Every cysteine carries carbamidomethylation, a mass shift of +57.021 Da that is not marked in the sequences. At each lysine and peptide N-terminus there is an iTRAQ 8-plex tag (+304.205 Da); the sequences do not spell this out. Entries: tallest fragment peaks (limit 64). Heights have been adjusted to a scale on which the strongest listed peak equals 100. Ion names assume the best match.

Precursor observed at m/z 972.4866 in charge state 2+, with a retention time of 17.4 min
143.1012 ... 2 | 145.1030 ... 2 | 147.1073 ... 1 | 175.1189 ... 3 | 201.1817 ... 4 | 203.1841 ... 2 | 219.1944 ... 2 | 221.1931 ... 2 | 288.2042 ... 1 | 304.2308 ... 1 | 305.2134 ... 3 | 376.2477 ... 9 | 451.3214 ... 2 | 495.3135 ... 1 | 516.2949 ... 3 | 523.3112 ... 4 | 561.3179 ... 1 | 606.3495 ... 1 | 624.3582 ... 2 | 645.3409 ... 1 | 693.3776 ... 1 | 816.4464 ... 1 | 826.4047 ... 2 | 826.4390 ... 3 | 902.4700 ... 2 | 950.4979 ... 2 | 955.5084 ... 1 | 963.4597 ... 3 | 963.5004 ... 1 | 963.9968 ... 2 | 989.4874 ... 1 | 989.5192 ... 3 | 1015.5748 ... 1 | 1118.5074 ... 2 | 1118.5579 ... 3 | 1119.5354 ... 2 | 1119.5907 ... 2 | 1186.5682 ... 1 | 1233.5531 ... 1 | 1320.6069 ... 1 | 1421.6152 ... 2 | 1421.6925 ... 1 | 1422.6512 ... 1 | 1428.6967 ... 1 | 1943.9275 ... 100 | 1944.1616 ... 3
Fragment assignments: 175.1189 (y1) | 288.2042 (y2) | 516.2949 (y4) | 645.3409 (y5) | 902.4700 (y8) | 989.4874 (y9) | 1118.5579 (y10) | 1233.5531 (y11) | 1320.6069 (y12) | 376.2477 (b1) | 523.3112 (b2) | 624.3582 (b3) | 826.4390 (b5) | 1186.5682 (b9) | 1428.6967 (b11) | 606.3495 (b3-H2O) | 693.3776 (b4-H2O) | 495.3135 (a2) | 963.4597 (precursor-H2O^2+) | 305.2134 (intact tag)
Candidate: AFTSDESSGLENNIR
Reliability: 99%
Modified residues: only the fixed ones | Error: +2.4 ppm | Intensity explained: 25% | Backbone bonds with an ion: 12 of 14 | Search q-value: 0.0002 | Stretches of unproven order: S8-G9

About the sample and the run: Sample organism: Arachis hypogaea. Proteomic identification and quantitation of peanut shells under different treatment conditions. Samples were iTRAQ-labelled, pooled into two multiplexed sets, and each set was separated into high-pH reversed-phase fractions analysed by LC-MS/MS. The sample: run type: fraction series; material: shell; extract: high-pH reversed-phase peptide fraction; itraq channels: mixed treatment conditions. Enzymatic digestion was performed using trypsin. The mass spectrometer was TripleTOF 5600.